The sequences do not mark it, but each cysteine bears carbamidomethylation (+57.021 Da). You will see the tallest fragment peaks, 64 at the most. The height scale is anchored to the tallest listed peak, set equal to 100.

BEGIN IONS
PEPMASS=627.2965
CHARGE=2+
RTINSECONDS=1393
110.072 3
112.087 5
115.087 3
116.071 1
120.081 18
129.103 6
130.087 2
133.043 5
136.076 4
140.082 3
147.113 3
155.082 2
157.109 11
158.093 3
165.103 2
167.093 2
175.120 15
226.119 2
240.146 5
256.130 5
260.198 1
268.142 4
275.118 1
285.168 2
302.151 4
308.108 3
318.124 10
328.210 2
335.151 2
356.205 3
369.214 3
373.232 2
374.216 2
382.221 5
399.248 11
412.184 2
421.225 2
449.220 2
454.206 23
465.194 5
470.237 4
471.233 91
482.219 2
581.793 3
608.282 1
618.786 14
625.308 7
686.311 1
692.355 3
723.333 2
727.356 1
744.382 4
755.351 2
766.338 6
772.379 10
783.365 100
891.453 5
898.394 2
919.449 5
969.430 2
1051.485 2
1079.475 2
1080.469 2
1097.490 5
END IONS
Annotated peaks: 112.087 is Imm-R-17, 120.081 is Imm-F, 133.043 is Imm-C(cam), 155.082 is int(PG), 157.109 is y1-18, 158.093 is y1-17, 175.120 is y1, 268.142 is b2-17, 285.168 is b2, 302.151 is int(PGF), 308.108 is int(FC), 318.124 is y2-17, 328.210 is a3, 335.151 is y2, 356.205 is b3, 412.184 is int(QADP), 449.220 is int(PGFF), 454.206 is b4-17, 465.194 is y3-17, 471.233 is b4, 482.219 is y3, 608.282 is b6-17, 618.786 is precursor-17^2, 625.308 is b6, 686.311 is y5, 744.382 is a7, 755.351 is b7-17, 766.338 is y6-17, 772.379 is b7, 783.365 is y6, 891.453 is a8, 898.394 is y7, 919.449 is b8, 969.430 is y8, 1051.485 is a9, 1079.475 is b9, 1080.469 is y9-17, 1097.490 is y9
Putative IDs:
- RQADPGFFCR - confident
Calculated mass: 1252.5771 Da; Cleavages seen: 9 of 9; Source protein: Phosphomevalonate kinase (PMVK, Q15126); Position in protein: 84-93; Taxon: Homo sapiens; Stretches of unproven order: none

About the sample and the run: The sample under study is from Homo sapiens. Experimental condition: clinical group: histologically normal; time: fetal; material: testis; extract: SDS-PAGE gel protein fractionation; method: gel fractionation, LTQ Orbitrap Velos; fraction: 21. Digested with trypsin. The experiment used HCD for fragmentation.